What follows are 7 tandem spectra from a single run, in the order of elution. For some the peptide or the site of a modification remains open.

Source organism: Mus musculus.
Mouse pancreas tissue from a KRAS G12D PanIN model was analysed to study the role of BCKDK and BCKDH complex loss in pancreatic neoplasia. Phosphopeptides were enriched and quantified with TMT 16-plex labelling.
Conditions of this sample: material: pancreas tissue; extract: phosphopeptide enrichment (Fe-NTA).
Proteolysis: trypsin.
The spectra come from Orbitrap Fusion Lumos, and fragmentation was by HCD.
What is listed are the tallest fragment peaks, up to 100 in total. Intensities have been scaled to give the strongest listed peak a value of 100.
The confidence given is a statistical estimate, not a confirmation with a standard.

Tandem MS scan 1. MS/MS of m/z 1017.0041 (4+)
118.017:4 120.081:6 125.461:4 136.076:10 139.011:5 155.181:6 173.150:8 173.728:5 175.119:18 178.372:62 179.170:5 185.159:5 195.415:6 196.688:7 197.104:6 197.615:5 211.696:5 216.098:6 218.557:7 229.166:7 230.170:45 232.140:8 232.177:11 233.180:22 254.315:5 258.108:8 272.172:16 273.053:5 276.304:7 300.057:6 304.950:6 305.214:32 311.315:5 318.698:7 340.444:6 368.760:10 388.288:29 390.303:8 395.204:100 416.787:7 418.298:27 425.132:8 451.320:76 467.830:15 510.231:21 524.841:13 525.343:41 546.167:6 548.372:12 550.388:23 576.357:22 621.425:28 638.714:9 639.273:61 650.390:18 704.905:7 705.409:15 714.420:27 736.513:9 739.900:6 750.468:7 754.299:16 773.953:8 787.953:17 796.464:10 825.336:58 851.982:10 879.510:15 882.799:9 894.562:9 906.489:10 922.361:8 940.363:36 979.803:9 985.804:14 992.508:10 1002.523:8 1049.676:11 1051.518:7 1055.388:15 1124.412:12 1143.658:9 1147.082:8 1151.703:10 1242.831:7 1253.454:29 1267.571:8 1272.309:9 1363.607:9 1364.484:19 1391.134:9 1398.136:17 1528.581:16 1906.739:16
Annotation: 451.320 (y1), 550.388 (y2), 621.425 (y3), 750.468 (y4), 879.510 (y5), 825.336 (y11(2+)), 418.298 (b1), 1151.703 (b4), 576.357 (b4(2+)), 704.905 (b6(2+)), 906.489 (b10(2+)), 882.799 (b15(3+)), 390.303 (a1), 992.508 (precursor-H3PO4(4+)), 305.214 (tag ion)
Proposed sequence: [TMTpro]-IK[TMTpro]WDEQTSNTK[TMTpro]GDDDEES[Phospho]DEEAVK[TMTpro] (possible); else [TMTpro]-IK[TMTpro]WDEQTS[Phospho]NTK[TMTpro]GDDDEESDEEAVK[TMTpro] (unlikely); else [TMTpro]-IK[TMTpro]WDEQT[Phospho]SNTK[TMTpro]GDDDEESDEEAVK[TMTpro] (unlikely); else [TMTpro]-IK[TMTpro]WDEQTSNT[Phospho]K[TMTpro]GDDDEESDEEAVK[TMTpro] (unlikely)
The doubt is over which residue is modified.

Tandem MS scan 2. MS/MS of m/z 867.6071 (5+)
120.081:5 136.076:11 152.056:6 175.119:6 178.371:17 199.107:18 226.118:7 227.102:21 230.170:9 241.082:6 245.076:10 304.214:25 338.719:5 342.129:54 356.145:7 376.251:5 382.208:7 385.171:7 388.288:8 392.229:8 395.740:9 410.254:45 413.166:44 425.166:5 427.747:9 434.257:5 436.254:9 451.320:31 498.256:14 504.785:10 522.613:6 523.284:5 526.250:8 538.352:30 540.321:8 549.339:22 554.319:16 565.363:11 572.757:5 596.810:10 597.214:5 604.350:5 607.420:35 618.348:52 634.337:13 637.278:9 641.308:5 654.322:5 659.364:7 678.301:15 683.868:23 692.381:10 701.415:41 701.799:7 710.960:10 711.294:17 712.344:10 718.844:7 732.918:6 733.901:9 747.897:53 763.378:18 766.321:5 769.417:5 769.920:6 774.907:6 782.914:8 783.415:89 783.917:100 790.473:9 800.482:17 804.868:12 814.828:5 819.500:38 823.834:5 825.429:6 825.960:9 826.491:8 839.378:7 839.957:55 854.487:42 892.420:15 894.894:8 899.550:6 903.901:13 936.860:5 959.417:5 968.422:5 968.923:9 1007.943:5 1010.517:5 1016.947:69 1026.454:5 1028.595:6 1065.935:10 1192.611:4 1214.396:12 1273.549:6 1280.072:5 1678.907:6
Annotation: 175.119 (y1), 607.420 (y2), 304.214 (y2(2+)), 819.500 (y4), 410.254 (y4(2+)), 1192.611 (y7), 596.810 (y7(2+)), 654.322 (y8(2+)), 718.844 (y9(2+)), 804.868 (y11(2+)), 1065.935 (y15(2+)), 710.960 (y15(3+)), 436.254 (b1), 549.339 (b2), 392.229 (b4(2+)), 854.487 (b5), 427.747 (b5(2+)), 504.785 (b7(2+)), 554.319 (b8(2+)), 618.348 (b9(2+)), 683.868 (b10(2+)), 747.897 (b11(2+)), 783.415 (b12(2+)), 1678.907 (b13), 839.957 (b13(2+)), 1010.517 (b16(2+)), 523.284 (y6-H2O(2+)), 839.378 (y12-H3PO4(2+)), 903.901 (y13-H3PO4(2+)), 968.422 (y14-H3PO4(2+)), 1016.947 (y15-H3PO4(2+)), 774.907 (b12-NH3(2+)), 826.491 (a5), 199.107 (internal PE-CO), 226.118 (internal APG), 227.102 (internal PE), 245.076 (internal ED), 342.129 (internal PED), 356.145 (internal PEE), 382.208 (internal PGVQ), 413.166 (internal PEDA), 526.250 (internal PEDAI), 641.308 (internal PGVQMQ), 711.294 (y15(3+) M+1), 783.917 (b12(2+) M+1), 968.923 (y14-H3PO4(2+) M+1)
Proposed sequence: [TMTpro]-MLPHAPGVQMQAIPEDAIPEES[Phospho]GDEDEEDPDK[TMTpro]R (confident)

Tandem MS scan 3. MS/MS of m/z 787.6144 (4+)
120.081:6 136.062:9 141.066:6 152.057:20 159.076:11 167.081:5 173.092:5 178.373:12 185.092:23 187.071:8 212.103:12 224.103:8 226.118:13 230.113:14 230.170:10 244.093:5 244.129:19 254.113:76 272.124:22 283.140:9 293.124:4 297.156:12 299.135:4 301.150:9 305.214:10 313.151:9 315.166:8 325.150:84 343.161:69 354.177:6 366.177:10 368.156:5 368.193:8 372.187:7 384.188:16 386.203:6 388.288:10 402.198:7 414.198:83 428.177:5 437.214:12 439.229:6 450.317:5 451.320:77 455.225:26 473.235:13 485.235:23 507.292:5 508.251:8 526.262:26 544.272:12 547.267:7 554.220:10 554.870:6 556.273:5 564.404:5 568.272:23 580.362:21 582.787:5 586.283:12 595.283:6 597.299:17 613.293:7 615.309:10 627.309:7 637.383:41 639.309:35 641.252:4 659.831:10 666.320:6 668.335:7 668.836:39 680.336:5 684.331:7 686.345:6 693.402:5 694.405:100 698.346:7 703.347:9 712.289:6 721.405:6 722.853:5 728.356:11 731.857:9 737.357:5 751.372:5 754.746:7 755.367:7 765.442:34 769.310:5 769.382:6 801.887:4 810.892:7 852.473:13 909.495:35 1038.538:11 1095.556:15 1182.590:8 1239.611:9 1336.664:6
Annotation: 451.320 (y1), 580.362 (y2), 637.383 (y3), 694.405 (y4), 765.442 (y5), 852.473 (y6), 909.495 (y7), 1038.538 (y8), 1095.556 (y9), 1182.590 (y10), 1239.611 (y11), 1336.664 (y12), 668.836 (y12(2+)), 185.092 (b2), 272.124 (b3), 343.161 (b4), 414.198 (b5), 485.235 (b6), 586.283 (b7), 728.356 (b9), 659.831 (y12-H2O(2+)), 703.347 (y13-H3PO4(2+)), 731.857 (y14-H3PO4(2+)), 810.892 (y16-H3PO4(2+)), 167.081 (b2-H2O), 254.113 (b3-H2O), 325.150 (b4-H2O), 568.272 (b7-H2O), 639.309 (b8-H2O), 244.129 (a3), 315.166 (a4), 386.203 (a5), 141.066 (internal AS-H2O), 159.076 (internal AS), 173.092 (internal AT), 187.071 (internal GE), 212.103 (internal ASA-H2O), 230.113 (internal ASA), 244.093 (internal GEG), 299.135 (internal PGSG), 301.150 (internal ASAA), 428.177 (internal PGSGE), 305.214 (tag ion)
Proposed sequence: [Acetyl]-AASAAATAAASAATAASAASGS[Phospho]PGSGEGSAGGEK[TMTpro] (likely); else [Acetyl]-AASAAATAAAS[Phospho]AATAASAASGSPGSGEGSAGGEK[TMTpro] (unlikely)
The doubt is over which residue is modified.

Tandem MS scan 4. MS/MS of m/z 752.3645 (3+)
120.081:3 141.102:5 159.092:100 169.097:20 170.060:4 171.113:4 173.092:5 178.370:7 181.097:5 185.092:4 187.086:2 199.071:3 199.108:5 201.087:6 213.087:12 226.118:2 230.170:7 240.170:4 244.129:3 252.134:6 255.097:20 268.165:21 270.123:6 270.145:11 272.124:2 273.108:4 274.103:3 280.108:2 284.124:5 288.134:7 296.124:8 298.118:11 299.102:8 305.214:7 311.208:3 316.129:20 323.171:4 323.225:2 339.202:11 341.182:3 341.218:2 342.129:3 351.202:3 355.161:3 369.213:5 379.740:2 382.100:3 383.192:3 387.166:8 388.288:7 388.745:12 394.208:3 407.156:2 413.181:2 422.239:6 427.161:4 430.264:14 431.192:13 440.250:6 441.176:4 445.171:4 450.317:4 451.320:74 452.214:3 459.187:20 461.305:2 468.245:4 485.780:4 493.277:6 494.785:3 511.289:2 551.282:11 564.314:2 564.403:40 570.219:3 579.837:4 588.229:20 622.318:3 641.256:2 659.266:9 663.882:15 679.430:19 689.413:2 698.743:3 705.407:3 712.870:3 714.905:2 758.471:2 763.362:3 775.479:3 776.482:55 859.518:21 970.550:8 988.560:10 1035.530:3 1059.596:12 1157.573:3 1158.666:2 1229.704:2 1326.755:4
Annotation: 451.320 (y1), 564.403 (y2), 679.430 (y3), 776.482 (y4), 388.745 (y4(2+)), 1157.573 (y7), 712.870 (y10(2+)), 273.108 (b2), 459.187 (b3), 588.229 (b4), 659.266 (b5), 758.471 (y4-H2O), 379.740 (y4-H2O(2+)), 859.518 (y5-H3PO4), 430.264 (y5-H3PO4(2+)), 988.560 (y6-H3PO4), 494.785 (y6-H3PO4(2+)), 1059.596 (y7-H3PO4), 1158.666 (y8-H3PO4), 579.837 (y8-H3PO4(2+)), 1229.704 (y9-H3PO4), 1326.755 (y10-H3PO4), 663.882 (y10-H3PO4(2+)), 255.097 (b2-H2O), 441.176 (b3-H2O), 570.219 (b4-H2O), 641.256 (b5-H2O), 431.192 (a3), 141.102 (internal PA-CO), 169.097 (internal PA), 171.113 (internal AV), 173.092 (internal AT), 181.097 (internal TP-H2O), 185.092 (internal PD-CO), 199.108 (internal TP), 201.087 (internal EA), 213.087 (internal PD), 226.118 (internal AAT-H2O), 244.129 (internal AAT), 252.134 (internal ATP-H2O), 268.165 (internal PAV), 270.145 (internal ATP), 272.124 (internal EAA), 288.134 (internal EW-CO), 298.118 (internal EW-H2O), 316.129 (internal EW), 339.202 (internal PAVA), 341.182 (internal AATP), 369.213 (internal TPAV), 382.100 (internal AET[Phospho]), 387.166 (internal WEA), 427.161 (internal EWE-H2O), 445.171 (internal EWE), 468.245 (internal PAVAE), 159.092 (imm W), 305.214 (tag ion)
Proposed sequence: [Acetyl]-TEWEAATPAVAET[Phospho]PDIK[TMTpro] (confident)

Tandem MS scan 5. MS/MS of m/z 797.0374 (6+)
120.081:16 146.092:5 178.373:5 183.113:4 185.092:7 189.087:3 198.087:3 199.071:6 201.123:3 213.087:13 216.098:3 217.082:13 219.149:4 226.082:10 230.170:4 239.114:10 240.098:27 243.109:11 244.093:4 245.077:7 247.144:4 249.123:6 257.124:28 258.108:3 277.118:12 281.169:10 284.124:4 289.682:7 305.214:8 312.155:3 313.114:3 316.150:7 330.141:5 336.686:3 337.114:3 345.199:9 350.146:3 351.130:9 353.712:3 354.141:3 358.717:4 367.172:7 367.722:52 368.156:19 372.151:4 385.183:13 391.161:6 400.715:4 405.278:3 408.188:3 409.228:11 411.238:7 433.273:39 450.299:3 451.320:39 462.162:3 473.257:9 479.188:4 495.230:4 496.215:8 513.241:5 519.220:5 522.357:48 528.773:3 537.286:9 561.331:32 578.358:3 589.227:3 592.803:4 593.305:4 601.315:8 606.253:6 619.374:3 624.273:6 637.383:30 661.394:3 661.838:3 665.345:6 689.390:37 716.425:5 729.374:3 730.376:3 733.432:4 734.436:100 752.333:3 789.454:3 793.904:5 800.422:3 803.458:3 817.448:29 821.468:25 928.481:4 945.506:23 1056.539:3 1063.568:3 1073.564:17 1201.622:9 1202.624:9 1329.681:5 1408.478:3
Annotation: 451.320 (y1), 522.357 (y2), 637.383 (y3), 734.436 (y4), 367.722 (y4(2+)), 821.468 (y5), 411.238 (y5(2+)), 1063.568 (y7), 433.273 (b1), 561.331 (b2), 689.390 (b3), 817.448 (b4), 945.506 (b5), 1073.564 (b6), 1201.622 (b7), 1329.681 (b8), 619.374 (y3-H2O), 716.425 (y4-H2O), 358.717 (y4-H2O(2+)), 803.458 (y5-H2O), 800.422 (b4-NH3), 928.481 (b5-NH3), 1056.539 (b6-NH3), 405.278 (a1), 661.394 (a3), 789.454 (a4), 185.092 (internal SP), 198.087 (internal QS-H2O), 213.087 (internal PD), 216.098 (internal QS), 217.082 (internal ED-CO), 219.149 (internal VF-CO), 226.082 (internal EN-H2O), 240.098 (internal QE-H2O), 243.109 (internal NQ), 244.093 (internal EN), 245.077 (internal ED), 247.144 (internal VF), 249.123 (internal FE-CO), 257.124 (internal QQ), 258.108 (internal QE), 277.118 (internal FE), 284.124 (internal PDA), 330.141 (internal NQS), 354.141 (internal ENQ-H2O), 372.151 (internal ENQ), 385.183 (internal QQQ), 391.161 (internal FEN), 513.241 (internal QQQQ), 519.220 (internal FENQ), 120.081 (imm F), 305.214 (tag ion), 1202.624 (b7 M+1)
Proposed sequence: [TMTpro]-QQQQQQQQQQQEQQHSSFEDELS[Phospho]EVFENQSPDAK[TMTpro] (unlikely); else [TMTpro]-QQQQQQQQQQQEQQHS[Phospho]SFEDELSEVFENQSPDAK[TMTpro] (unlikely); else [TMTpro]-QQQQQQQQQQQEQQHSS[Phospho]FEDELSEVFENQSPDAK[TMTpro] (unlikely)
The doubt is over which residue is modified.

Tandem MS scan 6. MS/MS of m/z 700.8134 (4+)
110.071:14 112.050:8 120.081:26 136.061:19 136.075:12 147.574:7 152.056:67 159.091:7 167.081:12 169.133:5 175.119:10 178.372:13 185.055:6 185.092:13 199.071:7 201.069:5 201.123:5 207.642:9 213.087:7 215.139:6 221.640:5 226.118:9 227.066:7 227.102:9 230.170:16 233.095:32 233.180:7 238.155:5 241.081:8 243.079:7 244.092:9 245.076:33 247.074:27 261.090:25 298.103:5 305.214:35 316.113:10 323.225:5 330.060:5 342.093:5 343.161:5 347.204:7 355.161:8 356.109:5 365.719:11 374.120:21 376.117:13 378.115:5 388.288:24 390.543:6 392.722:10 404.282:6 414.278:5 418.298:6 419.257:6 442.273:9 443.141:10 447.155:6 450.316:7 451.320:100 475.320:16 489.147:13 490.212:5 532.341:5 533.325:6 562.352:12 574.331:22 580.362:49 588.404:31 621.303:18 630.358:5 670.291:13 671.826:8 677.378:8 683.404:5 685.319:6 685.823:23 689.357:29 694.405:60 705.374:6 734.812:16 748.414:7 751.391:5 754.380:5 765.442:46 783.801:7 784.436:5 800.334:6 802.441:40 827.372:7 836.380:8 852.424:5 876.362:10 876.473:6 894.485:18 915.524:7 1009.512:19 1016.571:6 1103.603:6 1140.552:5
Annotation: 175.119 (y1), 347.204 (y3), 574.331 (y5), 689.357 (y6), 802.441 (y7), 915.524 (y8), 1016.571 (y9), 1103.603 (y10), 784.436 (b4), 392.722 (b4(2+)), 783.801 (b10(2+)), 442.273 (y4-H2O), 221.640 (y4-H2O(2+)), 580.362 (b2-H2O), 670.291 (b9-H3PO4(2+)), 734.812 (b10-H3PO4(2+)), 800.334 (b11-H3PO4(2+)), 244.092 (internal ADG), 343.161 (internal LDN), 376.117 (internal DEM), 110.071 (imm H), 120.081 (imm F), 305.214 (tag ion)
Proposed sequence: [TMTpro]-RHADGS[Phospho]FS[Phospho]DEMSTILDNLATR (confident)

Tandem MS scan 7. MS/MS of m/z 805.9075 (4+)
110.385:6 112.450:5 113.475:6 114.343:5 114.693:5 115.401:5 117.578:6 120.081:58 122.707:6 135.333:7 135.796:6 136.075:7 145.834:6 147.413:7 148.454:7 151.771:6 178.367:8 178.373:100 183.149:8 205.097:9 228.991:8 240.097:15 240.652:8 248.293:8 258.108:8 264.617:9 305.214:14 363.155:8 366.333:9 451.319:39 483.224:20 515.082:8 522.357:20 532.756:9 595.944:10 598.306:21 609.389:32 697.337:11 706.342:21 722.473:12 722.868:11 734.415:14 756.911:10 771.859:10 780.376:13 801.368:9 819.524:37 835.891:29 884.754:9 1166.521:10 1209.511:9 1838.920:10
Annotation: 451.319 (y1), 522.357 (y2), 609.389 (y3), 722.473 (y4), 819.524 (y5), 598.306 (b8(2+)), 706.342 (b10(2+)), 771.859 (b11(2+)), 835.891 (b12(2+)), 483.224 (b6-H2O(2+)), 532.756 (b7-H2O(2+)), 697.337 (b10-H2O(2+)), 722.868 (b11-H3PO4(2+)), 305.214 (tag ion)
Proposed sequence: [TMTpro]-SSIS[Phospho]HSVLSEMQMIEQETPLSAK[TMTpro] (unlikely); else [TMTpro]-SS[Phospho]ISHSVLSEMQMIEQETPLSAK[TMTpro] (unlikely); else [TMTpro]-SSISHS[Phospho]VLSEMQMIEQETPLSAK[TMTpro] (unlikely); else [TMTpro]-S[Phospho]SISHSVLSEMQMIEQETPLSAK[TMTpro] (unlikely)
The doubt is over which residue is modified.